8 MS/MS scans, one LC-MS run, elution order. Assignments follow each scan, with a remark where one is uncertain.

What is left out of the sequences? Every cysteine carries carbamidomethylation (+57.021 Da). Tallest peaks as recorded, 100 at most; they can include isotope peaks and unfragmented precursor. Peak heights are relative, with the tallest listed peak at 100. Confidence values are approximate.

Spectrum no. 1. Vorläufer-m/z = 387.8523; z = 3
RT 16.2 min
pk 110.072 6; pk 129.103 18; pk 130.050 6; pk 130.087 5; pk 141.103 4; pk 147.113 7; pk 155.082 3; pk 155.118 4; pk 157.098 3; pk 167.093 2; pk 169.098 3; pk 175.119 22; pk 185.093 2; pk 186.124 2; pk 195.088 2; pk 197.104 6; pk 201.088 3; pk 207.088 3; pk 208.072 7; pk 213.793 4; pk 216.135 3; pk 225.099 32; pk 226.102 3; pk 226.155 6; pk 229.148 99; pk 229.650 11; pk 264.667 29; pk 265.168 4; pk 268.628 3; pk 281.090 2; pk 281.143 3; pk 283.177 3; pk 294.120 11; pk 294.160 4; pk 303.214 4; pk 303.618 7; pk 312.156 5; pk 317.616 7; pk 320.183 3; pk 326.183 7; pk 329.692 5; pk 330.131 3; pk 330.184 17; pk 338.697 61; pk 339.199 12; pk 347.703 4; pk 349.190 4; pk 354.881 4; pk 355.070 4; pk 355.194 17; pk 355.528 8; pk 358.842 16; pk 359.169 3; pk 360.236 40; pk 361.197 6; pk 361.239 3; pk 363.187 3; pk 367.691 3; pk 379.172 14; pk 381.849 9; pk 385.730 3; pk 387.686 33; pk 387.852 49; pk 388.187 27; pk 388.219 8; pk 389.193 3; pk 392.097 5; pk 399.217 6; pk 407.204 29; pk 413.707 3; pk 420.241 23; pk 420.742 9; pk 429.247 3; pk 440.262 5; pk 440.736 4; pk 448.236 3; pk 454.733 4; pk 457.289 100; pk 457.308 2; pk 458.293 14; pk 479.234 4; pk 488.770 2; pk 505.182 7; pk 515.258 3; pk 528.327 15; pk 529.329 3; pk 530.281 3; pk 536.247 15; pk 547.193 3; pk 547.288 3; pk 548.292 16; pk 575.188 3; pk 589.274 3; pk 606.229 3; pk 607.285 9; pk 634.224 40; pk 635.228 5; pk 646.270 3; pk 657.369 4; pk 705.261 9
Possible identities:
- SHS[Phospho]LEAPGKR: 0.99
Precursor error: +1.0 ppm
Bond coverage: 9 of 9
Species: Homo sapiens
Peaks accounted for: 175.12 is y1 | 303.21 is y2 | 360.24 is y3 | 457.29 is y4 | 229.15 is y4++ | 528.33 is y5 | 264.67 is y5++ | 657.37 is y6 | 385.73 is y7++ | 358.84 is y9+++ | 225.10 is b2 | 392.10 is b3 | 505.18 is b4 | 634.22 is b5 | 317.62 is b5++ | 705.26 is b6 | 440.26 is y4-NH3 | 320.18 is y6-H2O++ | 420.24 is y8-H3PO4++ | 488.77 is y9-H3PO4++ | 207.09 is b2-H2O | 294.12 is b3-H3PO4 | 407.20 is b4-H3PO4 | 536.25 is b5-H3PO4 | 268.63 is b5-H3PO4++ | 607.29 is b6-H3PO4 | 197.10 is a2 | 606.23 is a5 | 355.19 is p-H3PO4+++ | 381.85 is p-H2O+++ | 387.85 is p+++ | 141.10 is internal-AP-CO | 155.08 is internal-PG | 169.10 is internal-AP | 186.12 is internal-GK | 201.09 is internal-EA | 281.09 is internal-S[Phospho]L | 283.18 is internal-PGK | 547.19 is internal-HS[Phospho]LE | 110.07 is imm(H) | 226.10 is b2 M+1 | 229.65 is y4++ M+1 | 265.17 is y5++ M+1 | 355.53 is p-H3PO4+++ M+1 | 361.24 is y3 M+1 | 388.19 is p+++ M+1 | 420.74 is y8-H3PO4++ M+1 | 458.29 is y4 M+1 | 529.33 is y5 M+1 | 635.23 is b5 M+1

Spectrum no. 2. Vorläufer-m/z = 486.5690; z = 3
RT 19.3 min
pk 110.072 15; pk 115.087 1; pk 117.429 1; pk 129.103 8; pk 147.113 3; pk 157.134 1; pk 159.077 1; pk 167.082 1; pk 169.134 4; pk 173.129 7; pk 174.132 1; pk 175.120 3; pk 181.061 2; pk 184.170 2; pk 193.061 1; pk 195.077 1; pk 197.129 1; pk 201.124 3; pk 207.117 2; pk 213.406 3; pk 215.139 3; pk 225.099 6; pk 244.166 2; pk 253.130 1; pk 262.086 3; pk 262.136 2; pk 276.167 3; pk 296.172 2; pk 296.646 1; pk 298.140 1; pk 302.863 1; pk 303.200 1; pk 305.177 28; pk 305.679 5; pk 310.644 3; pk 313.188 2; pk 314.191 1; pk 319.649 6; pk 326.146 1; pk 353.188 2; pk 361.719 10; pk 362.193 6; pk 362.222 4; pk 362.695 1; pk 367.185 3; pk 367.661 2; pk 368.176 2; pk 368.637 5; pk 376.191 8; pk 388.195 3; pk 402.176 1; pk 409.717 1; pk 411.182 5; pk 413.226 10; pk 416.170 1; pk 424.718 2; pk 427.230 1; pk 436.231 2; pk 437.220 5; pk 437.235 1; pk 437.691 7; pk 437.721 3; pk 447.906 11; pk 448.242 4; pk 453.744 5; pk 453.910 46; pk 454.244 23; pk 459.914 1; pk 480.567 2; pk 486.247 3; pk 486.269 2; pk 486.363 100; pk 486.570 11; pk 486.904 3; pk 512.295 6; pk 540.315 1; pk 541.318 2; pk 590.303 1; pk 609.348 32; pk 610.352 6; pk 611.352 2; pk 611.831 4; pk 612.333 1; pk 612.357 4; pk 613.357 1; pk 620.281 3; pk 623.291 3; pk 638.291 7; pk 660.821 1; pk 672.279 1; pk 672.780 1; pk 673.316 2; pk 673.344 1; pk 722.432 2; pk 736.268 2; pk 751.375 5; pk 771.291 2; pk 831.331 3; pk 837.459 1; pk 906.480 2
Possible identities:
- HSTKS[Phospho]DLPVHTR: 0.99
Precursor error: +1.9 ppm
Bond coverage: 10 of 11
Species: Homo sapiens
Peaks accounted for: 175.12 is y1 | 276.17 is y2 | 413.23 is y3 | 207.12 is y3++ | 512.30 is y4 | 609.35 is y5 | 305.18 is y5++ | 722.43 is y6 | 361.72 is y6++ | 837.46 is y7 | 660.82 is y11++ | 225.10 is b2 | 326.15 is b3 | 736.27 is b6 | 368.64 is b6++ | 296.17 is y5-H2O++ | 906.48 is y8-H3PO4 | 453.74 is y8-H3PO4++ | 611.83 is y11-H3PO4++ | 436.23 is b4-H2O | 262.14 is b5-H3PO4++ | 638.29 is b6-H3PO4 | 319.65 is b6-H3PO4++ | 751.38 is b7-H3PO4 | 376.19 is b7-H3PO4++ | 416.17 is b7-H2O++ | 424.72 is b8-H3PO4++ | 453.91 is p-H3PO4+++ | 480.57 is p-H2O+++ | 486.57 is p+++ | 169.13 is internal-PV-CO | 197.13 is internal-PV | 110.07 is imm(H) | 305.68 is y5++ M+1 | 362.22 is y6++ M+1 | 454.24 is p-H3PO4+++ M+1 | 486.90 is p+++ M+1 | 610.35 is y5 M+1 | 611.35 is y5 M+2 | 612.33 is y11-H3PO4++ M+1

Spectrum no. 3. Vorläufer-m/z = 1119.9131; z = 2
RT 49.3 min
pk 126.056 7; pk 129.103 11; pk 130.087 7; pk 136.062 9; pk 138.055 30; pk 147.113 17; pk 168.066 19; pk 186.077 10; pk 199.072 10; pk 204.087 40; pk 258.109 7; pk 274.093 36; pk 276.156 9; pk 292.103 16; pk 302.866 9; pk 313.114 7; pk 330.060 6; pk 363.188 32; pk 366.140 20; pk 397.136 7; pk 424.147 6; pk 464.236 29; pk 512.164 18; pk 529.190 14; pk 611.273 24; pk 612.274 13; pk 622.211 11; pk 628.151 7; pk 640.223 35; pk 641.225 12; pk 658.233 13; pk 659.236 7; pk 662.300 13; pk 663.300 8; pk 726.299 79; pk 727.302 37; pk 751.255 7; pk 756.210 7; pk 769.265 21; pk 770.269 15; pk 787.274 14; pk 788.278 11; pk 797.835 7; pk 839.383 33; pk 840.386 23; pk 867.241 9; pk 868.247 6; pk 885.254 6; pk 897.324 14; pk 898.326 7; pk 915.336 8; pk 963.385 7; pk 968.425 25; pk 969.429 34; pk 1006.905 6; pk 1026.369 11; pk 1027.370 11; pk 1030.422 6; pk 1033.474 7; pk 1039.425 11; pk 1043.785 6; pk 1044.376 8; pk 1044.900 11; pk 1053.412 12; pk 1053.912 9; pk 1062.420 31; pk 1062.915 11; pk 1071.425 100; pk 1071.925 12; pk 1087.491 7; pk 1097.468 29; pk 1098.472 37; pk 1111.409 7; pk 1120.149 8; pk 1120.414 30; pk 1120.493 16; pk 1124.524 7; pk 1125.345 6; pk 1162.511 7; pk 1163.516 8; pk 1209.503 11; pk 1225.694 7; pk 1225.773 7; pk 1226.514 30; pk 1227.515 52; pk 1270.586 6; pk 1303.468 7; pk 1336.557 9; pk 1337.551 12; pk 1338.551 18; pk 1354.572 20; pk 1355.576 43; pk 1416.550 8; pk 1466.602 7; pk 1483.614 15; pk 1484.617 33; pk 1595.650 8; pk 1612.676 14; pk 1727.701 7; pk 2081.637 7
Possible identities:
- ES[Phospho]ESDQEQEEEIDM[Oxidation]TSEK: 0.60
- ESES[Phospho]DQEQEEEIDM[Oxidation]TSEK: 0.40
The fragments leave the site open.
Species: Homo sapiens
Peaks accounted for for the leading candidate: 147.11 is y1 | 276.16 is y2 | 363.19 is y3 | 464.24 is y4 | 611.27 is y5 | 726.30 is y6 | 839.38 is y7 | 968.43 is y8 | 1097.47 is y9 | 1226.51 is y10 | 1354.57 is y11 | 1483.61 is y12 | 628.15 is b5 | 756.21 is b6 | 885.25 is b7 | 129.10 is y1-H2O | 130.09 is y1-NH3 | 662.30 is y6-CH4SO | 1033.47 is y9-CH4SO | 1162.51 is y10-CH4SO | 1336.56 is y11-H2O | 1337.55 is y11-NH3 | 963.39 is y16-NH3++ | 199.07 is b2-H3PO4 | 658.23 is b6-H3PO4 | 787.27 is b7-H3PO4 | 867.24 is b7-H2O | 915.34 is b8-H3PO4 | 1044.38 is b9-H3PO4 | 612.27 is y5 M+1 | 659.24 is b6-H3PO4 M+1 | 663.30 is y6-CH4SO M+1 | 727.30 is y6 M+1 | 788.28 is b7-H3PO4 M+1 | 840.39 is y7 M+1 | 868.25 is b7-H2O M+1 | 1098.47 is y9 M+1 | 1163.52 is y10-CH4SO M+1 | 1338.55 is y11-NH3 M+1

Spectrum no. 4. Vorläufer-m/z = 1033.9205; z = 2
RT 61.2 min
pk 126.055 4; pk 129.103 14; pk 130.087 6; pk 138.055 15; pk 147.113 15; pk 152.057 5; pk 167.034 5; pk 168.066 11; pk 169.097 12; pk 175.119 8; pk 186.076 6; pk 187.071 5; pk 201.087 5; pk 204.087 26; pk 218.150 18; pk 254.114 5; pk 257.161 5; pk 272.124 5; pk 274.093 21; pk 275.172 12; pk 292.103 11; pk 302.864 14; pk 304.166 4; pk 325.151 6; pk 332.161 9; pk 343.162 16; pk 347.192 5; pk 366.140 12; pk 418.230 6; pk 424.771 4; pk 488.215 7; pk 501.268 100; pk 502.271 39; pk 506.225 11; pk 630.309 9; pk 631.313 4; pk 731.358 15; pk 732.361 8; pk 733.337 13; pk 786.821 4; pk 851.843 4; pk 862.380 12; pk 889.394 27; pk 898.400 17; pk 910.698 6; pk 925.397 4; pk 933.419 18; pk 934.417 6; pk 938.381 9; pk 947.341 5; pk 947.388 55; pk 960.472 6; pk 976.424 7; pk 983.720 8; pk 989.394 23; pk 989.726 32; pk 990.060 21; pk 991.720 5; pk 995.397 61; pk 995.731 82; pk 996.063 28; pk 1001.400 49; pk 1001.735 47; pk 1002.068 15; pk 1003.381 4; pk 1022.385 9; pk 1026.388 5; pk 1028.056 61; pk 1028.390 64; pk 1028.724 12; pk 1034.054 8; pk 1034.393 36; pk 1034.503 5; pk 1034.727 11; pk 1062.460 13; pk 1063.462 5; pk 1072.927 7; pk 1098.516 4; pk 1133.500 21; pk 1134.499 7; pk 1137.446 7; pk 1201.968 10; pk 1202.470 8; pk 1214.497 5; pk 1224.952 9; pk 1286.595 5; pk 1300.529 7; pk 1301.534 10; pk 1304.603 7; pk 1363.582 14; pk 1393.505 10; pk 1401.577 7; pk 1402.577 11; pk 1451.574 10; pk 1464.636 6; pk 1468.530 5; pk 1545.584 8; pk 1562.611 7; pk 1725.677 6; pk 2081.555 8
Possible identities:
- SSPAYCTS[Phospho]SSDITEPEQK: 0.40
- SSPAYCTSS[Phospho]SDITEPEQK: 0.30
- SSPAYCTSSS[Phospho]DITEPEQK: 0.25
The fragments leave the site open.
Species: Homo sapiens
Peaks accounted for for the leading candidate: 147.11 is y1 | 275.17 is y2 | 501.27 is y4 | 630.31 is y5 | 731.36 is y6 | 1300.53 is y11 | 1401.58 is y12 | 272.12 is b3 | 343.16 is b4 | 506.23 is b5 | 129.10 is y1-H2O | 130.09 is y1-NH3 | 257.16 is y2-H2O | 938.38 is y16-NH3++ | 254.11 is b3-H2O | 325.15 is b4-H2O | 488.22 is b5-H2O | 502.27 is y4 M+1 | 631.31 is y5 M+1 | 732.36 is y6 M+1 | 1301.53 is y11 M+1 | 1402.58 is y12 M+1

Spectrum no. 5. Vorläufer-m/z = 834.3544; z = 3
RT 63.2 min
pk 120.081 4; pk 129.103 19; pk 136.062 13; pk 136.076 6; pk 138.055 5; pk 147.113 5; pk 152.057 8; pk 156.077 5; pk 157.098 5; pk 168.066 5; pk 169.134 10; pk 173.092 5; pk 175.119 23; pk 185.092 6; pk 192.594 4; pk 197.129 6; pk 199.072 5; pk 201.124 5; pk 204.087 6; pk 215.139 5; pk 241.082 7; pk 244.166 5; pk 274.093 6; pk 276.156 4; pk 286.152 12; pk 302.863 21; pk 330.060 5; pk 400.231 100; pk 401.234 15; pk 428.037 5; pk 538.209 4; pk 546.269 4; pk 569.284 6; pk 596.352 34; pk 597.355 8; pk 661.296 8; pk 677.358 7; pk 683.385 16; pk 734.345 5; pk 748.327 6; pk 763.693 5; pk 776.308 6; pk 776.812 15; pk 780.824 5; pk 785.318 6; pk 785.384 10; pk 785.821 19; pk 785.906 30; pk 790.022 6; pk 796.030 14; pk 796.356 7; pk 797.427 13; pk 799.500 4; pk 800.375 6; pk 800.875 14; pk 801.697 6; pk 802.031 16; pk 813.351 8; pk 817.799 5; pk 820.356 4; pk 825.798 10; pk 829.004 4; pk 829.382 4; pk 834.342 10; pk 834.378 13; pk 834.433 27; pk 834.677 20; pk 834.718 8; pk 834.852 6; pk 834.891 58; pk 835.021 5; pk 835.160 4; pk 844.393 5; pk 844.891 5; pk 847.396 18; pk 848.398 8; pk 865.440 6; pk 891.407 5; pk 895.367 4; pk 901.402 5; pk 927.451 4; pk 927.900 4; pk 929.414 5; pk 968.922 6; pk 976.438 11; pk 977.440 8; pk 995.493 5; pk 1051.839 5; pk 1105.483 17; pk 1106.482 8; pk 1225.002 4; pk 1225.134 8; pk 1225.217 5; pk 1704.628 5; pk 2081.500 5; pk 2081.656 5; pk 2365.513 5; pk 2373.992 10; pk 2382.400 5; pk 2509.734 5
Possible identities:
- REPYDSVEESSES[Phospho]ENSPVPQR: 0.70
- REPYDSVEESS[Phospho]ESENSPVPQR: 0.15
- REPYDSVEES[Phospho]SESENSPVPQR: 0.15
The fragments leave the site open.
Species: Homo sapiens
Peaks accounted for for the leading candidate: 175.12 is y1 | 400.23 is y3 | 596.35 is y5 | 683.39 is y6 | 797.43 is y7 | 286.15 is b2 | 546.27 is b4 | 661.30 is b5 | 748.33 is b6 | 847.40 is b7 | 976.44 is b8 | 1105.48 is b9 | 1704.63 is b14 | 995.49 is y9-H3PO4 | 929.41 is y17-H3PO4++ | 829.38 is b7-H2O | 801.70 is p-H3PO4+++ | 136.08 is imm(Y) | 401.23 is y3 M+1 | 597.36 is y5 M+1 | 802.03 is p-H3PO4+++ M+1 | 848.40 is b7 M+1 | 977.44 is b8 M+1 | 1106.48 is b9 M+1

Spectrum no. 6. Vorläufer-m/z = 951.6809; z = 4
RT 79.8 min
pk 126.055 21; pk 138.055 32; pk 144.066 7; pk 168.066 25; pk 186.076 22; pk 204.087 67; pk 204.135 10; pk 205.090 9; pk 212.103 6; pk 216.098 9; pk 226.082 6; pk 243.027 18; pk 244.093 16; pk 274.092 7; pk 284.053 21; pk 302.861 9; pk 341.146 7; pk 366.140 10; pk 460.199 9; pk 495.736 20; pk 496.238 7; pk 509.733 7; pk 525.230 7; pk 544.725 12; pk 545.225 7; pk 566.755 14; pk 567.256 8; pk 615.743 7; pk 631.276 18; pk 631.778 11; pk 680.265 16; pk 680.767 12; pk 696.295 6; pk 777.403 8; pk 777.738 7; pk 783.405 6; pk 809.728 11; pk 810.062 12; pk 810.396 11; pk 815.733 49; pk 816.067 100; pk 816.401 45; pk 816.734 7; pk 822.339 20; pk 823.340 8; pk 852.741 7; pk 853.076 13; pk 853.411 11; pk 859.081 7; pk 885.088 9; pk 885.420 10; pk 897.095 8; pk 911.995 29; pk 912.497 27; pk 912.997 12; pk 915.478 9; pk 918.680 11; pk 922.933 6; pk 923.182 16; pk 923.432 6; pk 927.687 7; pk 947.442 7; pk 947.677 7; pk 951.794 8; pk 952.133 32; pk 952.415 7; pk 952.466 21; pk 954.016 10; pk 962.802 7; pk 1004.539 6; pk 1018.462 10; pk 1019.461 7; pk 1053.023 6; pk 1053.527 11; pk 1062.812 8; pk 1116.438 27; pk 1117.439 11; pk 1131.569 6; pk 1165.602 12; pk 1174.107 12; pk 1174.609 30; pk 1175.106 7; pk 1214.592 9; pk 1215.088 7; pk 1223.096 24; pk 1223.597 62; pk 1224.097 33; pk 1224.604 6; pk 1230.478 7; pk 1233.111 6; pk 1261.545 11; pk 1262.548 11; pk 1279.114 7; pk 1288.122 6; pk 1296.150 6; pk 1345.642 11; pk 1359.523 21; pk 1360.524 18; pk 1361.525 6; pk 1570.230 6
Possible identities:
- VTNHEDGS[Phospho]PVNEPNETT[Phospho]PLTEPEKLPLKEEDGK: 0.85
Precursor error: +2.1 ppm
Bond coverage: 8 of 32
Species: Homo sapiens
Peaks accounted for: 204.14 is y2 | 915.48 is y8 | 912.00 is y16++ | 1053.02 is y18++ | 1223.10 is y21++ | 815.73 is y21+++ | 696.30 is b6 | 1116.44 is b10 | 1230.48 is b11 | 615.74 is b11++ | 1359.52 is b12 | 680.27 is b12++ | 1174.11 is y21-H3PO4++ | 1214.59 is y21-NH3++ | 1279.11 is y22-NH3++ | 822.34 is b8-H3PO4 | 460.20 is b9-H3PO4++ | 1018.46 is b10-H3PO4 | 509.73 is b10-H3PO4++ | 566.76 is b11-H3PO4++ | 1261.55 is b12-H3PO4 | 631.28 is b12-H3PO4++ | 341.15 is internal-NEP | 567.26 is b11-H3PO4++ M+1 | 631.78 is b12-H3PO4++ M+1 | 680.77 is b12++ M+1 | 816.07 is y21+++ M+1 | 816.40 is y21+++ M+2 | 816.73 is y21+++ M+3 | 823.34 is b8-H3PO4 M+1 | 912.50 is y16++ M+1 | 913.00 is y16++ M+2 | 1019.46 is b10-H3PO4 M+1 | 1053.53 is y18++ M+1 | 1117.44 is b10 M+1 | 1174.61 is y21-H3PO4++ M+1 | 1175.11 is y21-H3PO4++ M+2 | 1215.09 is y21-NH3++ M+1 | 1223.60 is y21++ M+1 | 1224.10 is y21++ M+2 | 1224.60 is y21++ M+3 | 1262.55 is b12-H3PO4 M+1 | 1360.52 is b12 M+1 | 1361.53 is b12 M+2

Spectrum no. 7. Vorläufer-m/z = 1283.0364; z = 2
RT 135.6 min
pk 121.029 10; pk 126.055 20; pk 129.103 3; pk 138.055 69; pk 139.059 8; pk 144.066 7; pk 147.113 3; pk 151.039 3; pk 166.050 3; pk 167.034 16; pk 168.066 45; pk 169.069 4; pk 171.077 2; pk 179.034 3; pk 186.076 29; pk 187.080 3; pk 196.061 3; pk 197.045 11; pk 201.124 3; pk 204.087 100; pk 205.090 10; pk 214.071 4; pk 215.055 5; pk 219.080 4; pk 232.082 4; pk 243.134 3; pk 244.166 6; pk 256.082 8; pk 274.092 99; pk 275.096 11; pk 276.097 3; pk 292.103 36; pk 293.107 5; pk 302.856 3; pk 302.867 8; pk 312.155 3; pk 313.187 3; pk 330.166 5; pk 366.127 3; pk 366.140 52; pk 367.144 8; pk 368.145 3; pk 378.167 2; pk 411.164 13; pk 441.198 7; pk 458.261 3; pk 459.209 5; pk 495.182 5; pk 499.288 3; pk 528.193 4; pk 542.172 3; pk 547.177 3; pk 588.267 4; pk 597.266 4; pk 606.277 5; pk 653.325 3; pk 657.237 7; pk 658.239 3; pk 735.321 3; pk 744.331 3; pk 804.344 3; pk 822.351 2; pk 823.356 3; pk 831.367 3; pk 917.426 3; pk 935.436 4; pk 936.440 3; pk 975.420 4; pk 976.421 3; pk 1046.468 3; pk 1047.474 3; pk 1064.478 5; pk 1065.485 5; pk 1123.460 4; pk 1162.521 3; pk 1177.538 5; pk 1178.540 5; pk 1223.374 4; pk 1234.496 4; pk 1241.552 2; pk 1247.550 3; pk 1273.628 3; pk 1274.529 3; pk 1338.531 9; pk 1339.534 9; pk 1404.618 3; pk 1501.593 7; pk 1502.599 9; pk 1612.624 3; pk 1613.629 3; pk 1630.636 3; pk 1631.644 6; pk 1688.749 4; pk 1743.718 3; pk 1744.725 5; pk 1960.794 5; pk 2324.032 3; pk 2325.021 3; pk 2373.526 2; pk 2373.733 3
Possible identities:
- DLTEFSELEYSEM[Oxidation]GSSFSVS[Phospho]PK: 0.98
Precursor error: +1.1 ppm
Bond coverage: 14 of 21
Species: Homo sapiens
Peaks accounted for: 147.11 is y1 | 244.17 is y2 | 411.16 is y3 | 597.27 is y5 | 744.33 is y6 | 831.37 is y7 | 975.42 is y9 | 1338.53 is y12 | 1501.59 is y13 | 1630.64 is y14 | 1743.72 is y15 | 330.17 is b3 | 459.21 is b4 | 606.28 is b5 | 822.35 is b7 | 935.44 is b8 | 1064.48 is b9 | 129.10 is y1-H2O | 313.19 is y3-H3PO4 | 499.29 is y5-H3PO4 | 1612.62 is y14-H2O | 312.16 is b3-H2O | 441.20 is b4-H2O | 588.27 is b5-H2O | 804.34 is b7-H2O | 917.43 is b8-H2O | 1046.47 is b9-H2O | 201.12 is a2 | 1274.53 is p-NH3++ | 936.44 is b8 M+1 | 976.42 is y9 M+1 | 1047.47 is b9-H2O M+1 | 1065.49 is b9 M+1 | 1339.53 is y12 M+1 | 1502.60 is y13 M+1 | 1613.63 is y14-H2O M+1 | 1744.73 is y15 M+1

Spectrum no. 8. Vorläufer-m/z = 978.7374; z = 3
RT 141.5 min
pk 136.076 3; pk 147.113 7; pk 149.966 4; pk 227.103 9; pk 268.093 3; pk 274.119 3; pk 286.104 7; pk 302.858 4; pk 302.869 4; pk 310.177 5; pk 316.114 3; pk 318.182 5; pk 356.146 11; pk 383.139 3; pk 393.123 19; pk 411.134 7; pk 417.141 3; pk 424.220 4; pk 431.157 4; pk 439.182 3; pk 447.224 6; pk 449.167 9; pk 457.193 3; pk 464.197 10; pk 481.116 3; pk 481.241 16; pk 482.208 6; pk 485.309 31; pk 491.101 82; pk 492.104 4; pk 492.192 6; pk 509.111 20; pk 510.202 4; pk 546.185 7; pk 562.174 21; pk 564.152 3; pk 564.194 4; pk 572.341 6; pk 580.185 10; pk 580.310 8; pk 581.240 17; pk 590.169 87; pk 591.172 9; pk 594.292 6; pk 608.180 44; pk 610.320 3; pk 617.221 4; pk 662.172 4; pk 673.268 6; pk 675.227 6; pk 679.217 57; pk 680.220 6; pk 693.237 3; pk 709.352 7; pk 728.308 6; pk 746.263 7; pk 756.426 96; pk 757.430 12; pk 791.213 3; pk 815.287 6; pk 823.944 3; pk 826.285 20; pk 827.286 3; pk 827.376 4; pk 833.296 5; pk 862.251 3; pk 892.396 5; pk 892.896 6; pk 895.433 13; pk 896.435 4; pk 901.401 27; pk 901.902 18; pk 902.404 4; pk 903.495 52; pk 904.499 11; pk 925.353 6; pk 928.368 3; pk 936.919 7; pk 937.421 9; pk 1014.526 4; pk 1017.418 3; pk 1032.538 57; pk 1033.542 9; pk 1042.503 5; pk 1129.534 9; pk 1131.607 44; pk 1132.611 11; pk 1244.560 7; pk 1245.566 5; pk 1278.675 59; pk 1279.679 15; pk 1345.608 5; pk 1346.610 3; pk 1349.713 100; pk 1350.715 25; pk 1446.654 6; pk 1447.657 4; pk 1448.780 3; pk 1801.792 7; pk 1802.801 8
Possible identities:
- [Acetyl]-S[Phospho]SSYDEASLAPEETTDSFWEVGNYK: 0.65
- [Acetyl]-SSS[Phospho]YDEASLAPEETTDSFWEVGNYK: 0.15
- [Acetyl]-SS[Phospho]SYDEASLAPEETTDSFWEVGNYK: 0.15
The fragments leave the site open.
Species: Homo sapiens
Peaks accounted for for the leading candidate: 147.11 is y1 | 310.18 is y2 | 424.22 is y3 | 481.24 is y4 | 580.31 is y5 | 709.35 is y6 | 895.43 is y7 | 1042.50 is y8 | 1129.53 is y9 | 1244.56 is y10 | 1345.61 is y11 | 1446.65 is y12 | 1801.79 is y15 | 901.40 is y15++ | 936.92 is y16++ | 662.17 is b5 | 791.21 is b6 | 862.25 is b7 | 892.40 is y15-H2O++ | 286.10 is b3-H3PO4 | 449.17 is b4-H3PO4 | 564.19 is b5-H3PO4 | 693.24 is b6-H3PO4 | 136.08 is imm(Y) | 892.90 is y15-H2O++ M+1 | 896.44 is y7 M+1 | 901.90 is y15++ M+1 | 902.40 is y15++ M+2 | 937.42 is y16++ M+1 | 1245.57 is y10 M+1 | 1346.61 is y11 M+1 | 1447.66 is y12 M+1 | 1802.80 is y15 M+1

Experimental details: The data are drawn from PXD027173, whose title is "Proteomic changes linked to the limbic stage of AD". The sample was sourced from Homo sapiens. The sample: material: brain tissue, entorhinal cortex; clinical group: Alzheimer's disease (Braak stage III-IV); extract: Fe(III)-IMAC phosphopeptide enrichment. The digestion used trypsin. Run on Q Exactive HF, fragmented with HCD.